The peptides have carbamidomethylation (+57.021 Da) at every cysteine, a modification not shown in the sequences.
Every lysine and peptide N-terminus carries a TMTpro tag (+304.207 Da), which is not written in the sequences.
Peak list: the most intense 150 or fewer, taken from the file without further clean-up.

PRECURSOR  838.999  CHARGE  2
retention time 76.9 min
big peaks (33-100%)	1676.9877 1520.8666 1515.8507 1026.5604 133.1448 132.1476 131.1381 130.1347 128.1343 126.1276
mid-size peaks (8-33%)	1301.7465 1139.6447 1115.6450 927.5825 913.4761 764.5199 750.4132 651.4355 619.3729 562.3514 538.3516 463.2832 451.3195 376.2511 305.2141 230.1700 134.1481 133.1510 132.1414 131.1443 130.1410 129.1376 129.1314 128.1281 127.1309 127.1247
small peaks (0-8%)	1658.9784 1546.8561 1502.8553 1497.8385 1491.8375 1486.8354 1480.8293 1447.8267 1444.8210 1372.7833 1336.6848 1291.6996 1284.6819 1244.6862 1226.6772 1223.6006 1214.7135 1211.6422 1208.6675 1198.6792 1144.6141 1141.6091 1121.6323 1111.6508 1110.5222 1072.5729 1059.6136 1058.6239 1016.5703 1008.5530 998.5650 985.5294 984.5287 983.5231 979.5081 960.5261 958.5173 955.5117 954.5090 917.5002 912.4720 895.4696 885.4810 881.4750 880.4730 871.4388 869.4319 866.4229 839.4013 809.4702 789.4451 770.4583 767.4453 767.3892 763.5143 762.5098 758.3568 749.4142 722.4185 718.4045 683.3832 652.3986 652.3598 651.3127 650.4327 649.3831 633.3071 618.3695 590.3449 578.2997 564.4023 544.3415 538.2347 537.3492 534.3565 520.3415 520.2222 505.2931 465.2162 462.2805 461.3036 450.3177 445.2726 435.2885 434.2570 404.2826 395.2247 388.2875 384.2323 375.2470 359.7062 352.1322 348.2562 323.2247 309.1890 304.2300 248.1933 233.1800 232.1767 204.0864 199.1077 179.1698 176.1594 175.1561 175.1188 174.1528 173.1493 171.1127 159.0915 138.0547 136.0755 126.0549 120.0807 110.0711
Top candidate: ASVGMYLISK
Confidence: 99%
Modified residues: only the fixed ones | Chemical formula: C64[13C]14H131N13[15N]4O20S | Intensity explained: 81% | Bonds covered: 9 of 9 | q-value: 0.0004 | Protein: Asparagine synthetase [glutamine-hydrolyzing] (Asns, P49088) | Location: 341-350 | Observed mass: 1675.983 Da | Order not shown by the fragments: none
Fragment ions: 1676.9877 prec | 126.1276 reporter ion | 132.1476 reporter ion | 128.1343 reporter ion | 130.1347 reporter ion | 131.1381 reporter ion | 1026.5604 b7 | 133.1448 reporter ion | 127.1309 reporter ion | 129.1314 reporter ion | 130.1410 reporter ion | 127.1247 reporter ion | 133.1510 reporter ion | 131.1443 reporter ion | 129.1376 reporter ion | 134.1481 reporter ion | 132.1414 reporter ion | 128.1281 reporter ion | 913.4761 b6 | 538.3516 y2 | 750.4132 b5 | 1139.6447 b8 | 651.4355 y3 | 376.2511 b1 | 1115.6450 y7 | 451.3195 y1 | 463.2832 b2 | 764.5199 y4 | 619.3729 b4 | 927.5825 y5 | 562.3514 b3 | 305.2141 tag ion | 1301.7465 y9 | 885.4810 a6 | 1226.6772 b9 | 722.4185 a5 | 348.2562 a1 | 534.3565 a3 | 1214.7135 y8 | 136.0755 imm Y | 998.5650 a7 | 1058.6239 y6 | 544.3415 b3-H2O | 1111.6508 a8 | 435.2885 a2 | 352.1322 internal-GMY | 1208.6675 b9-H2O | 465.2162 internal-GMYL | 445.2726 b2-H2O | 895.4696 b6-H2O | 520.3415 y2-H2O | 1198.6792 a9 | 1008.5530 b7-H2O | 1121.6323 b8-H2O

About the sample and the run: The sample material stems from Rattus norvegicus. Experimental condition: material: hippocampus; time: young adult (8 weeks old at start); tmt mix: ethanol gavage and water gavage rats; fraction: 20. Digestion: trypsin. Acquisition instrument: Q Exactive HF.